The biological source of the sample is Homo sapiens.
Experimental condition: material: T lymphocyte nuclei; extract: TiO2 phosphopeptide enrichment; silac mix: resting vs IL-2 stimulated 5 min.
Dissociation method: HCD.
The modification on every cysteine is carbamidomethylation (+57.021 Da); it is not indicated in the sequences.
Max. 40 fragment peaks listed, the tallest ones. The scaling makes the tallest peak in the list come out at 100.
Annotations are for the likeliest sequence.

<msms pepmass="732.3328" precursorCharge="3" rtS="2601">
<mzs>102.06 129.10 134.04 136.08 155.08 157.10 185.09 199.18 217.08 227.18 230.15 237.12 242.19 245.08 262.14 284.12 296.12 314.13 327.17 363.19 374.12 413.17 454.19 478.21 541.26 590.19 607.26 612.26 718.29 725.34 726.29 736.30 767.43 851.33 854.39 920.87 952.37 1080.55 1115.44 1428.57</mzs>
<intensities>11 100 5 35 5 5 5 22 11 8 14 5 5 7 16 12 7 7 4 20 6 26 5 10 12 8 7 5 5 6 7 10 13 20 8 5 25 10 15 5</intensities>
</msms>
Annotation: {"immonium E": 102.06, "y1": 134.04, "immonium Y": 136.08, "internal-PG": 155.08, "internal-PS-CO": 157.10, "internal-PS": 185.09, "a2": 199.18, "internal-SE": 217.08, "b2": 227.18, "internal-TK": 230.15, "internal-LK": 242.19, "internal-DE": 245.08, "y2": 262.14, "internal-PGE": 284.12, "internal-EPS-H2O": 296.12, "internal-EPS": 314.13, "y3": 363.19, "internal-DEE": 374.12, "internal-PGEE": 413.17, "y4": 478.21, "y5": 607.26, "y6-H2O": 718.29, "y6": 736.30, "b7": 767.43, "y7": 851.33, "y16(2+)": 920.87, "y8": 952.37, "b10": 1080.55, "y9": 1115.44, "y12": 1428.57}
Peptide call: LLKPGEEPSEYTDEEDTKD - 99%
Molecular formula: C93H143N21O40
Matched intensity: 69%
Cleavages seen: 12 of 18
From protein: Membrane-associated progesterone receptor component 2 (PGRMC2, O15173)
Order taken from the database: P4-E7, P8-E10